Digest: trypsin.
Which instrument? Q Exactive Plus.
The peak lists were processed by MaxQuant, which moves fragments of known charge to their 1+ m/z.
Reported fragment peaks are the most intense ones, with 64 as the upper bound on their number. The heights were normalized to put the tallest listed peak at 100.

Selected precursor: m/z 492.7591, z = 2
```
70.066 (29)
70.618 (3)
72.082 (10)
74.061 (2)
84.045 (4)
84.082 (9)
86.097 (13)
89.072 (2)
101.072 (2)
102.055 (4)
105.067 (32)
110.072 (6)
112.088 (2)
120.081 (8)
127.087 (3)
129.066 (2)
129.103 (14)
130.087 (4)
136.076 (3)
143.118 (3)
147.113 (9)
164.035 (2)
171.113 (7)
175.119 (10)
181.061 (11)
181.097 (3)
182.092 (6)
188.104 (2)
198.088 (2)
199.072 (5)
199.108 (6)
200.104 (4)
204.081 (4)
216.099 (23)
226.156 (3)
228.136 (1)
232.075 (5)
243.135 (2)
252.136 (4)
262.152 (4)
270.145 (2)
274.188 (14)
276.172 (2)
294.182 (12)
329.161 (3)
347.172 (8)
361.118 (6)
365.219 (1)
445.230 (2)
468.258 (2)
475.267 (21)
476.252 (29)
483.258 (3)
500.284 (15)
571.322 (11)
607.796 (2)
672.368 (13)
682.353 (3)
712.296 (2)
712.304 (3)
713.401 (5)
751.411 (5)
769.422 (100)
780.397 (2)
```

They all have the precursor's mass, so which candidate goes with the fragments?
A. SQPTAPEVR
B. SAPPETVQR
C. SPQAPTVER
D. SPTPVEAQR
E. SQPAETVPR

Candidate A, SQPTAPEVR.

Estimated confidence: 0.99
Peak annotations: 70.066 immonium P | 72.082 immonium V | 74.061 immonium T | 84.045 immonium E-H2O | 101.072 immonium Q | 102.055 immonium E | 112.088 immonium R-NH3 | 171.113 internal PT-CO | 175.119 y1 | 181.097 internal PT-H2O | 188.104 a2 | 198.088 b2-H2O | 199.072 b2-NH3 | 199.108 internal PT | 216.099 b2 | 252.136 internal PTA-H2O | 270.145 internal PTA | 274.188 y2 | 483.258 y4-NH3 | 500.284 y4 | 571.322 y5 | 672.368 y6 | 751.411 y7-H2O | 769.422 y7